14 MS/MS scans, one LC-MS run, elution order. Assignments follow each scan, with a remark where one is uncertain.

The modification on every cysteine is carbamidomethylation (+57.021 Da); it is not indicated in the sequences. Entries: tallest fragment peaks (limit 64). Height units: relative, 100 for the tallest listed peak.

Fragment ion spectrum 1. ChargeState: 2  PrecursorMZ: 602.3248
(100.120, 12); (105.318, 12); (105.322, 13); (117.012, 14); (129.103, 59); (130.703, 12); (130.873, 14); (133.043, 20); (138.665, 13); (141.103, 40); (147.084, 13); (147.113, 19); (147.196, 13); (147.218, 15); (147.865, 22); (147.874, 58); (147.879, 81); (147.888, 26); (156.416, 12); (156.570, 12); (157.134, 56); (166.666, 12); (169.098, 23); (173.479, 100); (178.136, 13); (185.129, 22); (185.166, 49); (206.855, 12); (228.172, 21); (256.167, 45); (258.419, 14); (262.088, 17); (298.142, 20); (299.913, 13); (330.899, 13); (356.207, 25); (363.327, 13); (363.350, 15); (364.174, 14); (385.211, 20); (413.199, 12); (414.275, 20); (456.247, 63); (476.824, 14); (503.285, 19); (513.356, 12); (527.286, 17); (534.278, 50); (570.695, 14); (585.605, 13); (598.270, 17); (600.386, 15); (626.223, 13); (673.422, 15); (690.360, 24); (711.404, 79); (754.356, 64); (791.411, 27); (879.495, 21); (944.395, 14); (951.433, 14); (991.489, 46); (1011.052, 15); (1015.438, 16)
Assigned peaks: 147.113: y1+ +K, 185.129: b2+ +AL, 256.167: b3+ +A, 385.211: b4+ +E, 129.103: y1-H2O+, 157.134: a2+, 228.172: a3+, 133.043: C(cam) immonium
First choice: ALAEGTACGLLK, good, 90%
Stretches of unproven order: A1-L2, G5-L11

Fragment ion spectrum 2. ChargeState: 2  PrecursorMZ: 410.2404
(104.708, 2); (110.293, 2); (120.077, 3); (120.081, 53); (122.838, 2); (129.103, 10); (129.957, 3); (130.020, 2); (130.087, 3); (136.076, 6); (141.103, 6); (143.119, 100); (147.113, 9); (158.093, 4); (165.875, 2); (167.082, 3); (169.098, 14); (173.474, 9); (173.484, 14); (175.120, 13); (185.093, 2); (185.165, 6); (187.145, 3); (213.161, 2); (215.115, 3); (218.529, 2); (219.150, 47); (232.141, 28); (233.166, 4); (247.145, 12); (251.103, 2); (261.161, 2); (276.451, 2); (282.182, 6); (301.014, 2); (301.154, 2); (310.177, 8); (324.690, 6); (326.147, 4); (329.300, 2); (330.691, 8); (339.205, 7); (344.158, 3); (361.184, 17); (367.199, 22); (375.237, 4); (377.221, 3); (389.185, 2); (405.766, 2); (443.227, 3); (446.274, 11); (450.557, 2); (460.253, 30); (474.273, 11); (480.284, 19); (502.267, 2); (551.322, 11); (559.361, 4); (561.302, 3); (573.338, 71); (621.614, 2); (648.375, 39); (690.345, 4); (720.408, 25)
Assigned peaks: 175.120: y1+ +R, 232.141: y2+ +G, 361.184: y3+ +E, 460.253: y4+ +V, 573.338: y5+ +L, 720.408: y6+ +F, 247.145: b2+ +VF, 158.093: y1-NH3+, 215.115: y2-NH3+, 344.158: y3-NH3+, 443.227: y4-NH3+, 219.150: a2+, 185.165: internal LV-CO, 213.161: internal LV, 233.166: internal FL-CO, 261.161: internal FL, 120.081: F immonium
First choice: VFLVEGR, firm, 99%
Stretches of unproven order: none

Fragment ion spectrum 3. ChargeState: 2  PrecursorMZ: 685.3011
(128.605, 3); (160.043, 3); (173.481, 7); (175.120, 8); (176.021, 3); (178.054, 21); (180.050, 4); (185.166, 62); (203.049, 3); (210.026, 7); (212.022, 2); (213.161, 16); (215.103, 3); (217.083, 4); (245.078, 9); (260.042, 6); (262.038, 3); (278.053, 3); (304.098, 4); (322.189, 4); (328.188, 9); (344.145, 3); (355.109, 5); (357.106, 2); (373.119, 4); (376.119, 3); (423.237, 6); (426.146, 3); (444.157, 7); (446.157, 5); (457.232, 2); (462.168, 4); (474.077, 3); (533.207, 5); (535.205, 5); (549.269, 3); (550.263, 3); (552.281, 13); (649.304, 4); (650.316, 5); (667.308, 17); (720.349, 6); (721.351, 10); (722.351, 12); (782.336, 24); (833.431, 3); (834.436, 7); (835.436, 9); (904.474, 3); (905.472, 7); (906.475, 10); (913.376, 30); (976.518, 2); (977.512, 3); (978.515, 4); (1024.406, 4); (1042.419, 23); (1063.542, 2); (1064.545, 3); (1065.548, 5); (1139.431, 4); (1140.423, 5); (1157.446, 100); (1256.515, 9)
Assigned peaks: 175.120: y1+ +R, 322.189: y2+ +F, 423.237: y3+ +T, 552.281: y4+ +E, 667.308: y5+ +D, 782.336: y6+ +D, 913.376: y7+ +M, 1042.419: y8+ +E, 1157.446: y9+ +D, 1256.515: y10+ +V, 213.161: b2+ +LV, 328.188: b3+ +D, 457.232: b4+ +E, 1024.406: y8-H2O+, 1139.431: y9-H2O+, 1140.423: y9-NH3+, 185.166: a2+, 215.103: internal VD, 217.083: internal DE-CO, 245.078: internal DE, 344.145: internal VDE, 376.119: internal DEM
First choice: LVDEMDDETFR, firm, 99%
Stretches of unproven order: none

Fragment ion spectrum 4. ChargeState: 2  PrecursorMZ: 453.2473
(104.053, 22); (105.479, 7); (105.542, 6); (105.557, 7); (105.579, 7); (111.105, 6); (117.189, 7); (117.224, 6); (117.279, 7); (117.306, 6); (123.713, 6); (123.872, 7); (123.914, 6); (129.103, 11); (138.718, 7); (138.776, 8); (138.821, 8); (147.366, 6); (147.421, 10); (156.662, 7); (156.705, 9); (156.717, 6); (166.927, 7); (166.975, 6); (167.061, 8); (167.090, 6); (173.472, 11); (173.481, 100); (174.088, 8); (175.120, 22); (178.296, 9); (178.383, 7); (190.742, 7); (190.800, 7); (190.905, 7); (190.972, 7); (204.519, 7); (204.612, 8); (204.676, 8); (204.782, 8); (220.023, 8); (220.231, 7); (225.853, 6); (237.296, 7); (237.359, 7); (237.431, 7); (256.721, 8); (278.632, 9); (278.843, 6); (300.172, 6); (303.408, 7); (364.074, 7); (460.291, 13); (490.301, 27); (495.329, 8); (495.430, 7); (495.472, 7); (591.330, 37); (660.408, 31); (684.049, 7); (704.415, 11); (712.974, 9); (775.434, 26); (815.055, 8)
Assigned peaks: 175.120: y1+ +R, 460.291: y4+ +TLA, 591.330: y5+ +M, 704.415: y6+ +L, 174.088: a2+, 104.053: M immonium
First choice: NSLMTLAR, good, 95%
Stretches of unproven order: N1-S2, T5-A7

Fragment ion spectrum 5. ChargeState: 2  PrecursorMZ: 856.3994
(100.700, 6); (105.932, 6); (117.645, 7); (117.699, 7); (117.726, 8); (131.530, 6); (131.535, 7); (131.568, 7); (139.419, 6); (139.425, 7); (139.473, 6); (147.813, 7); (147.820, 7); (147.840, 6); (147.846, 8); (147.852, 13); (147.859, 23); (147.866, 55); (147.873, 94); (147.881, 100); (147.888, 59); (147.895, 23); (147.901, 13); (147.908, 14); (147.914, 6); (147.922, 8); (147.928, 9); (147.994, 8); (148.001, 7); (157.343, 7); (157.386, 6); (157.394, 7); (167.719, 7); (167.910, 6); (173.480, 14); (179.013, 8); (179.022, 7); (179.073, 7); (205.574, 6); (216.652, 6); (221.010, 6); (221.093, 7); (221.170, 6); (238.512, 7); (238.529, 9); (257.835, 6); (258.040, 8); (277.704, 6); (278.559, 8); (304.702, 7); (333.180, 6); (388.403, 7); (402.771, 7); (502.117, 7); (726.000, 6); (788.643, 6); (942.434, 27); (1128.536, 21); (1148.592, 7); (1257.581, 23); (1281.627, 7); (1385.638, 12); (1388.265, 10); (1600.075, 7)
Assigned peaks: 942.434: y7+, 1128.536: y9+ +SV, 1257.581: y10+ +E, 1385.638: y12+ +GA
First choice: TPQGAESVFYVQDDR, good, 90%
Stretches of unproven order: T1-Q3, G4-A5, S7-V8, F9-R15

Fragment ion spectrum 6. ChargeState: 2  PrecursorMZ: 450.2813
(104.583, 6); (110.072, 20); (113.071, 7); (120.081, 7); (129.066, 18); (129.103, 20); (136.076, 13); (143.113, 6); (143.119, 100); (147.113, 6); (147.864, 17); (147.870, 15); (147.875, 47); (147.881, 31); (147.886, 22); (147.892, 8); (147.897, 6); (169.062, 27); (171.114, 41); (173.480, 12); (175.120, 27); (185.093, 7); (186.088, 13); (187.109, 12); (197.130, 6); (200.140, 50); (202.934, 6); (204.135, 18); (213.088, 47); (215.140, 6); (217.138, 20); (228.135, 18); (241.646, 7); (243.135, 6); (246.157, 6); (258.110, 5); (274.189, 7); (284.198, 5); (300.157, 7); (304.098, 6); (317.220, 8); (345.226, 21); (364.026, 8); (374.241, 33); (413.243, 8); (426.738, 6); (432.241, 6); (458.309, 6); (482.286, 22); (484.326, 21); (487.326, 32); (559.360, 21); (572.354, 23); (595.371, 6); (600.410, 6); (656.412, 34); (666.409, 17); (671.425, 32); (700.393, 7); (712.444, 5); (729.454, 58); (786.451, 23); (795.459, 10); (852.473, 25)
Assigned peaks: 147.113: y1+ +K, 204.135: y2+ +G, 317.220: y3+ +L, 374.241: y4+ +G, 487.326: y5+ +L, 600.410: y6+ +I, 729.454: y7+ +E, 171.114: b2+ +AV, 300.157: b3+ +E, 413.243: b4+ +I, 129.103: y1-H2O+, 187.109: y2-NH3+, 143.119: a2+, 228.135: internal GLG, 284.198: internal ILG
First choice: AVEILGLGK, firm, 99%
Stretches of unproven order: A1-V2

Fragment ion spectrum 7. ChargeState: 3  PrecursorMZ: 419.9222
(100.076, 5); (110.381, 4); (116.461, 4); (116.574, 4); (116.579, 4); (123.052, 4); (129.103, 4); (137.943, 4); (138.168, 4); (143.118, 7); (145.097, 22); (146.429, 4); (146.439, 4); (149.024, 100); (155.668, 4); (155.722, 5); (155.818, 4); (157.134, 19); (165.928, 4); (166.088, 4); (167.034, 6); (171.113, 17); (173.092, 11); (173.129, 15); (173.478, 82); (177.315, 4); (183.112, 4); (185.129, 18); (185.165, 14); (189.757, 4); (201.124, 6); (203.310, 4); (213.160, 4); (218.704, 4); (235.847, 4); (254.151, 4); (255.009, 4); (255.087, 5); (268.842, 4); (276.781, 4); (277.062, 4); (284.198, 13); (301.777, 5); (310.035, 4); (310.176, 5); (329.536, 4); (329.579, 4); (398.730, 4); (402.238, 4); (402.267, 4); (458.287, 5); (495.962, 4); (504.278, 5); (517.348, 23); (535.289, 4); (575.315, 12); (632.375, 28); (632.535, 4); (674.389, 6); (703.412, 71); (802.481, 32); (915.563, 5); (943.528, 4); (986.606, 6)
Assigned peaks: 517.348: y4+, 632.375: y5+ +D, 703.412: y6+ +A, 802.481: y7+ +V, 915.563: y8+ +L, 458.287: y8++, 986.606: y9+ +A, 173.092: b2+ +AT, 129.103: y1-H2O+, 254.151: b3-H2O+, 145.097: a2+, 284.198: internal VAL
First choice: ATVALVADTLRK, firm, 99%
Stretches of unproven order: A1-T2, T9-K12

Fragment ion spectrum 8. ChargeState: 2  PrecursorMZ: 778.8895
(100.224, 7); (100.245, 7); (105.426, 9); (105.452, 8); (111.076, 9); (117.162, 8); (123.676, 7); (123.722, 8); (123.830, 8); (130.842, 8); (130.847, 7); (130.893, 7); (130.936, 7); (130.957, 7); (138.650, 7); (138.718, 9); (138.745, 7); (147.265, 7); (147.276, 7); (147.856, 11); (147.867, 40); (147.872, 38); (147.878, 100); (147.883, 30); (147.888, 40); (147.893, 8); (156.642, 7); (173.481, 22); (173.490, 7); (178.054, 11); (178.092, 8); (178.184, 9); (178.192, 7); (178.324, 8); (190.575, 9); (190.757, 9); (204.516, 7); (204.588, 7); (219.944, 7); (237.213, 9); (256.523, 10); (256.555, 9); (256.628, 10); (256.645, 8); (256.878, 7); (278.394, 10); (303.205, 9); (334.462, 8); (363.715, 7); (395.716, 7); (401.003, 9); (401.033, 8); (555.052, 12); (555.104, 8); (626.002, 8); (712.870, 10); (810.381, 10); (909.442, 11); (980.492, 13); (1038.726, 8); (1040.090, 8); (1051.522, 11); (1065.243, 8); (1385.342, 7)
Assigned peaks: 810.381: y8+, 909.442: y9+ +V, 980.492: y10+ +A, 1051.522: y11+ +A
First choice: LSAYAAAVSAGDFSAR, good, 90%
Stretches of unproven order: L1-A5, S9-R16

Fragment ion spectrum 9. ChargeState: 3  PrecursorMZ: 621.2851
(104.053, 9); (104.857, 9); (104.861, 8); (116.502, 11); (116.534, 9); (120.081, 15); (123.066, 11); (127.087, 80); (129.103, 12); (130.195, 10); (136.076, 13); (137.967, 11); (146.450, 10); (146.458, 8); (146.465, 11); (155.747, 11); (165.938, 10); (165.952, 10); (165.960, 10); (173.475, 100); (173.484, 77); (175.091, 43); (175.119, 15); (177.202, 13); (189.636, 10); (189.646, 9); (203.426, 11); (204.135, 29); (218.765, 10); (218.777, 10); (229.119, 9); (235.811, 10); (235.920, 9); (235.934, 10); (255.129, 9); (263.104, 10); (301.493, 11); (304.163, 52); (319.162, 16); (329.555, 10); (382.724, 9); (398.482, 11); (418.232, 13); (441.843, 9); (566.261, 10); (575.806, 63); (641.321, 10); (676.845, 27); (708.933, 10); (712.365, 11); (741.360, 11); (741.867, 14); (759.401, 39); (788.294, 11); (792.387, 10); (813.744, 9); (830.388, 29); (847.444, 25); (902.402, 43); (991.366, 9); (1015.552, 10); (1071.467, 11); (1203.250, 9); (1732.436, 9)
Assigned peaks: 204.135: y2+ +GK, 319.162: y3+ +D, 418.232: y4+ +V, 759.401: y8+, 830.388: y16++, 129.103: y1-H2O+, 175.091: a2+, 104.053: M immonium
First choice: AMSESHEM[Oxidation]ALGANVVDGK, good, 85%; alternatively something unlisted, speculative, 15%
Stretches of unproven order: A1-M2, S3-L10, G11-V14, G17-K18

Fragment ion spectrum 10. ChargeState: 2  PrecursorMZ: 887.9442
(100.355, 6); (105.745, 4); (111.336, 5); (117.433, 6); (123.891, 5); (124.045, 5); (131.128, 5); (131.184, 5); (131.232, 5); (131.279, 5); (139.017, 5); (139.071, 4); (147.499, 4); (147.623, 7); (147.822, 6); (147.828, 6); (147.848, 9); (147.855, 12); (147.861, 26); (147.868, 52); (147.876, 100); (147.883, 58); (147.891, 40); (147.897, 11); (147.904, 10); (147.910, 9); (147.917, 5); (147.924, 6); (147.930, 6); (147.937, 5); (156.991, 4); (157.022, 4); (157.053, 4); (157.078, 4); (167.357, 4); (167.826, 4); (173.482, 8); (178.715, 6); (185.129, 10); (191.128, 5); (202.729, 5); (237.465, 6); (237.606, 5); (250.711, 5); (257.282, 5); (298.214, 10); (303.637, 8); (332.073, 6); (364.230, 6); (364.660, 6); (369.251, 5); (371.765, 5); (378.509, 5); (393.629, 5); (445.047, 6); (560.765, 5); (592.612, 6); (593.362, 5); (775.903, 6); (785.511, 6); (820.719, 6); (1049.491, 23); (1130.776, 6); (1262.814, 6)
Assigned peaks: 1049.491: y9+, 185.129: b2+ +LA, 298.214: b3+ +L, 369.251: b4+ +A
First choice: LALALDEPNESDNVFK, good, 90%
Stretches of unproven order: L1-A2, L5-E7, P8-K16

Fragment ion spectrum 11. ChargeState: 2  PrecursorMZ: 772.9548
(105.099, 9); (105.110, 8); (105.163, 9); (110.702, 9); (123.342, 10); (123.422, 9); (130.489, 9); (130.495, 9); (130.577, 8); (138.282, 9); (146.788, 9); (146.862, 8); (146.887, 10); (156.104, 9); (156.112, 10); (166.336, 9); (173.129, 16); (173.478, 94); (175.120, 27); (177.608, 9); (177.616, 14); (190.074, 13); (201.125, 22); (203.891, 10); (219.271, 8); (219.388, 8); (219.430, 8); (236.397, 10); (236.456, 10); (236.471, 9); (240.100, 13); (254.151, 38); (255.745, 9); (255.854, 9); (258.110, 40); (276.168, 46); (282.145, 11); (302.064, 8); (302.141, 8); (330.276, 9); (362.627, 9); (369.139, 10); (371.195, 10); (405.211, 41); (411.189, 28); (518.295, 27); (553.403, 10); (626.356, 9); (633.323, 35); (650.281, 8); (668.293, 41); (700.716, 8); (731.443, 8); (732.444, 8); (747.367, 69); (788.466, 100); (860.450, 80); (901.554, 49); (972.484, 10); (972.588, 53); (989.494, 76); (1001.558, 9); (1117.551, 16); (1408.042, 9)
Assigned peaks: 175.120: y1+ +R, 731.443: y7+, 788.466: y8+ +G, 901.554: y9+ +L, 972.588: y10+ +A, 201.125: b2+ +TV, 254.151: b3-H2O+, 626.356: b7-H2O+, 173.129: a2+
First choice: TVASTLALGSASLVVR, good, 90%
Stretches of unproven order: T1-V2, A3-L6, S10-V15
Further peaks fit a co-eluting peptide: QGIEQELNDLETR (2+, m/z 772.88): 276.168: y2+, 405.211: y3+, 518.295: y4+, 633.323: y5+, 747.367: y6+, 860.450: y7+, 989.494: y8+, 1117.551: y9+

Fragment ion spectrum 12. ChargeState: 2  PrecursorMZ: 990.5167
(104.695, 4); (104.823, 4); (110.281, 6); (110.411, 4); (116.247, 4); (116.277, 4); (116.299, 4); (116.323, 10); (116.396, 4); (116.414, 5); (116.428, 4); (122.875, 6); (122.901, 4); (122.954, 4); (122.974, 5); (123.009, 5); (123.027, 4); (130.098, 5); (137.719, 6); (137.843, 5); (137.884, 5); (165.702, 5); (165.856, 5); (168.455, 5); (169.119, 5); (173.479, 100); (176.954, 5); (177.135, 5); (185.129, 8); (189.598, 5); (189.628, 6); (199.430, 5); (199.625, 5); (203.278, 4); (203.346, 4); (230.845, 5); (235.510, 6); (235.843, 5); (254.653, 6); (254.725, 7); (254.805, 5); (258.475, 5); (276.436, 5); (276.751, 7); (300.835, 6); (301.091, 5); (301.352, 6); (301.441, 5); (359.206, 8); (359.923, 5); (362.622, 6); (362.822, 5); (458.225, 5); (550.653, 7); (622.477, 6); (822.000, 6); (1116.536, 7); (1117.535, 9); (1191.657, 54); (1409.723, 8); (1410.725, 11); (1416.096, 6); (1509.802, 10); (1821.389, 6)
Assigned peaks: 359.206: y3+ +PSR, 1191.657: y10+, 1409.723: y12+ +SM, 185.129: b2+ +AI, 1410.725: y12+ M+1
First choice: AIASEVSMPFIVYNVPSR, tentative, 60%; alternatively something unlisted, tentative, 40%

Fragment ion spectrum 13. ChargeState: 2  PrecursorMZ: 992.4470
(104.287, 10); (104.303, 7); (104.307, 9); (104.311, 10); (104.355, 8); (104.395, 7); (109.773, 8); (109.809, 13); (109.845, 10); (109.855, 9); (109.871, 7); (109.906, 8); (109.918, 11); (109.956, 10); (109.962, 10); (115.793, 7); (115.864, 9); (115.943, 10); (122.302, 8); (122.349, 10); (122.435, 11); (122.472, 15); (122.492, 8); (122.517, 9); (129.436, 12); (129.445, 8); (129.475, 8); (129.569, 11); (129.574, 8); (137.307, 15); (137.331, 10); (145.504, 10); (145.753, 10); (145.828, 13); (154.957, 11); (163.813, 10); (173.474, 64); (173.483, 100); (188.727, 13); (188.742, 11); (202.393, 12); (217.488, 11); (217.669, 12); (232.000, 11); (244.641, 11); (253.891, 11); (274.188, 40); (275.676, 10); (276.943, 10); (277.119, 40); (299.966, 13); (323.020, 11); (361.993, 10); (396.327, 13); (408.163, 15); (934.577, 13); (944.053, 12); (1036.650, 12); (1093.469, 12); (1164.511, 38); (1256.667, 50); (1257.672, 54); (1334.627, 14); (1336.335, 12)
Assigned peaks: 1093.469: y9+, 1164.511: y10+ +A, 1334.627: y12+ +AV, 277.119: b2+ +FE, 408.163: b3+ +M
First choice: FEMIEAVAEEDEALMEK, good, 90%
Stretches of unproven order: F1-E2, I4-E5, A6-V7, E9-K17

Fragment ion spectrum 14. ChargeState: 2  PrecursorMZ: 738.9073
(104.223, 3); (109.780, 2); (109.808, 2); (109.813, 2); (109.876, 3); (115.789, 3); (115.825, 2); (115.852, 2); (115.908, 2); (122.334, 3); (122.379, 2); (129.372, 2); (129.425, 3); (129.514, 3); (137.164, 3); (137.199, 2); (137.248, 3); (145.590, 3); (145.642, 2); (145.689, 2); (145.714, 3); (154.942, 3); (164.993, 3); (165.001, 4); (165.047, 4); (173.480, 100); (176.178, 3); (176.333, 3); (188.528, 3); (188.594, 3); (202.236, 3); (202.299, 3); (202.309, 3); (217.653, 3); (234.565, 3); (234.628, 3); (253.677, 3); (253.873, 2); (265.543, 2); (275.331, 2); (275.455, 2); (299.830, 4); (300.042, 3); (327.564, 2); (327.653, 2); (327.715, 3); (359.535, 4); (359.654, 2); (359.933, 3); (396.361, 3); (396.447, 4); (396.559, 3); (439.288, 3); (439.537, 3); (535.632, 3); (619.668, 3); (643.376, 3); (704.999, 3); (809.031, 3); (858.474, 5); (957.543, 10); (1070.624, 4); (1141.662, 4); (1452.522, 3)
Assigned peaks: 858.474: y7+, 957.543: y8+ +V, 1070.624: y9+ +L, 1141.662: y10+ +A
First choice: YATALVEEILAQR, good, 90%
Stretches of unproven order: Y1-T3, E7-R13

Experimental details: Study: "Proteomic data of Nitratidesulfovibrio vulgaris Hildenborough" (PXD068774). Species sampled: Nitratidesulfovibrio vulgaris str. Hildenborough. Cell pellets freeze-thaw lysed, deoxycholate, DTT/IAA, in-solution trypsin digestion, BSA spike, C18 ziptip desalting; nanoLC C18 120-min gradient, Orbitrap Fusion positive mode, CID MS2 in ion trap, label-free. The protein sample was treated with trypsin for digestion. Mass spectrometer Orbitrap Fusion, fragmentation HCD.